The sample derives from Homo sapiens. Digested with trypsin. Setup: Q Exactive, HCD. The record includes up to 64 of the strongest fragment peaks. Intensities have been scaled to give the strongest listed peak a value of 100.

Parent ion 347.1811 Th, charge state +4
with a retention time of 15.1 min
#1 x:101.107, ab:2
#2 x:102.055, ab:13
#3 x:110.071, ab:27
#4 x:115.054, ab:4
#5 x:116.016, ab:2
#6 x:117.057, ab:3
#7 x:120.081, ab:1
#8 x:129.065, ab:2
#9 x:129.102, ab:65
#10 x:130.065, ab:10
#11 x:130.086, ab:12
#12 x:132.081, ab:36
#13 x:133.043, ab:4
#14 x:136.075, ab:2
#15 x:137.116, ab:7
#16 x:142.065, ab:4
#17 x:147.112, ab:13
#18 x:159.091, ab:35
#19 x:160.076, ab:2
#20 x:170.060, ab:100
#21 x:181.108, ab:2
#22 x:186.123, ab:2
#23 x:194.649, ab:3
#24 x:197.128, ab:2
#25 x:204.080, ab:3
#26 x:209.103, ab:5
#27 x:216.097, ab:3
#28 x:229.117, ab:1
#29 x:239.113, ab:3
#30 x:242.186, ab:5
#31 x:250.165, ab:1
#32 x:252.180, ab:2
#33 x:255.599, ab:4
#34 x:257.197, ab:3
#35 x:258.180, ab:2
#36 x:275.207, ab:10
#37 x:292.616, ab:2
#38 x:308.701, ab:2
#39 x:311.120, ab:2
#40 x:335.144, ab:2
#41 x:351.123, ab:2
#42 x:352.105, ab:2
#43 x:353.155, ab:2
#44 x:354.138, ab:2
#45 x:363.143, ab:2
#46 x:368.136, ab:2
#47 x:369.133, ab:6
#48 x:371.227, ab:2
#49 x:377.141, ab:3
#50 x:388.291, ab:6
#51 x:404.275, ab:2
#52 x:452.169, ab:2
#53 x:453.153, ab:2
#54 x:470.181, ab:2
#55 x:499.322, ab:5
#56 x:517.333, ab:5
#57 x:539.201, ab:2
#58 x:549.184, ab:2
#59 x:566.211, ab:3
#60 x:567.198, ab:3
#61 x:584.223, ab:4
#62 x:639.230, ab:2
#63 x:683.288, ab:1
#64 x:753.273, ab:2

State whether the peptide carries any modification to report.
Yes, specifically carbamidomethylation on C2.

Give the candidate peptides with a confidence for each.
WC[Carbamidomethyl]AHTNVELKK [99%]

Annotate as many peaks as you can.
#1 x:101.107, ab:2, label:imm. K
#2 x:102.055, ab:13, label:imm. E
#3 x:110.071, ab:27, label:imm. H
#4 x:115.054, ab:4, label:n/a
#5 x:116.016, ab:2, label:n/a
#6 x:117.057, ab:3, label:n/a
#7 x:120.081, ab:1, label:n/a
#8 x:129.065, ab:2, label:n/a
#9 x:129.102, ab:65, label:y1-H2O
#10 x:130.065, ab:10, label:n/a
#11 x:130.086, ab:12, label:y1-NH3
#12 x:132.081, ab:36, label:n/a
#13 x:133.043, ab:4, label:imm. C(cam)
#14 x:136.075, ab:2, label:n/a
#15 x:137.116, ab:7, label:n/a
#16 x:142.065, ab:4, label:n/a
#17 x:147.112, ab:13, label:y1
#18 x:159.091, ab:35, label:imm. W
#19 x:160.076, ab:2, label:n/a
#20 x:170.060, ab:100, label:n/a
#21 x:181.108, ab:2, label:n/a
#22 x:186.123, ab:2, label:n/a
#23 x:194.649, ab:3, label:y3^2
#24 x:197.128, ab:2, label:n/a
#25 x:204.080, ab:3, label:n/a
#26 x:209.103, ab:5, label:n/a
#27 x:216.097, ab:3, label:n/a
#28 x:229.117, ab:1, label:n/a
#29 x:239.113, ab:3, label:n/a
#30 x:242.186, ab:5, label:n/a
#31 x:250.165, ab:1, label:y4-H2O^2
#32 x:252.180, ab:2, label:n/a
#33 x:255.599, ab:4, label:n/a
#34 x:257.197, ab:3, label:y2-H2O
#35 x:258.180, ab:2, label:y2-NH3
#36 x:275.207, ab:10, label:y2
#37 x:292.616, ab:2, label:n/a
#38 x:308.701, ab:2, label:y5^2
#39 x:311.120, ab:2, label:n/a
#40 x:335.144, ab:2, label:int HTN-H2O
#41 x:351.123, ab:2, label:n/a
#42 x:352.105, ab:2, label:n/a
#43 x:353.155, ab:2, label:int HTN
#44 x:354.138, ab:2, label:n/a
#45 x:363.143, ab:2, label:n/a
#46 x:368.136, ab:2, label:n/a
#47 x:369.133, ab:6, label:int C[Carbamidomethyl]AH
#48 x:371.227, ab:2, label:int ELK
#49 x:377.141, ab:3, label:b6-NH3^2
#50 x:388.291, ab:6, label:y3
#51 x:404.275, ab:2, label:n/a
#52 x:452.169, ab:2, label:n/a
#53 x:453.153, ab:2, label:n/a
#54 x:470.181, ab:2, label:int C[Carbamidomethyl]AHT
#55 x:499.322, ab:5, label:y4-H2O
#56 x:517.333, ab:5, label:y4
#57 x:539.201, ab:2, label:n/a
#58 x:549.184, ab:2, label:n/a
#59 x:566.211, ab:3, label:n/a
#60 x:567.198, ab:3, label:n/a
#61 x:584.223, ab:4, label:n/a
#62 x:639.230, ab:2, label:n/a
#63 x:683.288, ab:1, label:n/a
#64 x:753.273, ab:2, label:b6-NH3

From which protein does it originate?
DNA-dependent protein kinase catalytic subunit (PRKDC, P78527), residues 300 to 310.

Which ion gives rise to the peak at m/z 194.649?
The peak at m/z 194.649 is assigned to y3^2, which represents the last 3 residues (LKK), charge 2+.

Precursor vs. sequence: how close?
The error is +2.3 ppm relative to the theoretical m/z of 347.1803.